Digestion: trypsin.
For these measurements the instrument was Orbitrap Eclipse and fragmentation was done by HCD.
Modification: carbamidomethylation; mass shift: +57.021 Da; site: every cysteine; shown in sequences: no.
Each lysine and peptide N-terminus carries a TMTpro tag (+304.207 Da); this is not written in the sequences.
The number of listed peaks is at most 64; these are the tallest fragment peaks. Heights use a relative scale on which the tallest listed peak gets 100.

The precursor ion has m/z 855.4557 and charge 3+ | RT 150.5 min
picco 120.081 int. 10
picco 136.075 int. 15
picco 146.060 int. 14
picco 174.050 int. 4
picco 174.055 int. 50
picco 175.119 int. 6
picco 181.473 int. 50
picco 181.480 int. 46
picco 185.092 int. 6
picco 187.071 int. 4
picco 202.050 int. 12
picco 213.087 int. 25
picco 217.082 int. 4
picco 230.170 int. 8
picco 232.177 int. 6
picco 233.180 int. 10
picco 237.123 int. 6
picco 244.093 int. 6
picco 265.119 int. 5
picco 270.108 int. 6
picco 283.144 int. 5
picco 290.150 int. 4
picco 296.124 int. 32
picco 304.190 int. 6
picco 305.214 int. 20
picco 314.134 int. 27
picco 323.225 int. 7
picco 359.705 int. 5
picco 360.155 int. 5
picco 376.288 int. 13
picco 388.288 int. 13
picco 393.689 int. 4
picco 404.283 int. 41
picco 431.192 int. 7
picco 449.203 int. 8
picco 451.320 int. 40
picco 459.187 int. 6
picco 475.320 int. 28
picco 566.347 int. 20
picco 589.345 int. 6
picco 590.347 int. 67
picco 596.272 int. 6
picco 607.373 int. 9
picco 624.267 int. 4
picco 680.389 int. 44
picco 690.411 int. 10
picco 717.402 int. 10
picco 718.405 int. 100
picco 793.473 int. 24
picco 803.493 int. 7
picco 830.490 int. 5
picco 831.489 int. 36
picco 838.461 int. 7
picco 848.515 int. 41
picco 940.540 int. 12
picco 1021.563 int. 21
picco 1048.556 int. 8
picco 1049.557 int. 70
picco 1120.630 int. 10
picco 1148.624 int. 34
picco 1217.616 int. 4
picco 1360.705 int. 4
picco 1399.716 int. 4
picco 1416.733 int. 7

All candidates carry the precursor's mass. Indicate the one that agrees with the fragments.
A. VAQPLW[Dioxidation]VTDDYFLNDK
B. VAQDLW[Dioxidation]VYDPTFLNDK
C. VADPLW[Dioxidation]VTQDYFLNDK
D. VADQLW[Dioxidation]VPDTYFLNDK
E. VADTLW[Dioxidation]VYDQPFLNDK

Final answer: D, VADQLW[Dioxidation]VPDTYFLNDK.

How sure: 90%
Peak assignments: 718.405 b4 | 1049.557 b6 | 590.347 b3 | 680.389 y3 | 404.283 b1 | 451.320 y1 | 831.489 b5 | 1148.624 b7 | 296.124 internal PDT-H2O | 475.320 b2 | 314.134 internal PDT | 213.087 internal PD | 793.473 y4 | 1021.563 a6 | 305.214 tag ion | 566.347 y2 | 136.075 imm(Y) | 376.288 a1 | 940.540 y5 | 120.081 imm(F) | 690.411 a4 | 1120.630 a7 | 803.493 a5 | 1416.733 y9 | 185.092 internal PD-CO | 237.123 internal TY-CO | 244.093 internal DQ | 265.119 internal TY | 217.082 internal DT | 624.267 internal PDTYF | 187.071 internal AD | 1360.705 b9 | 1399.716 y9-NH3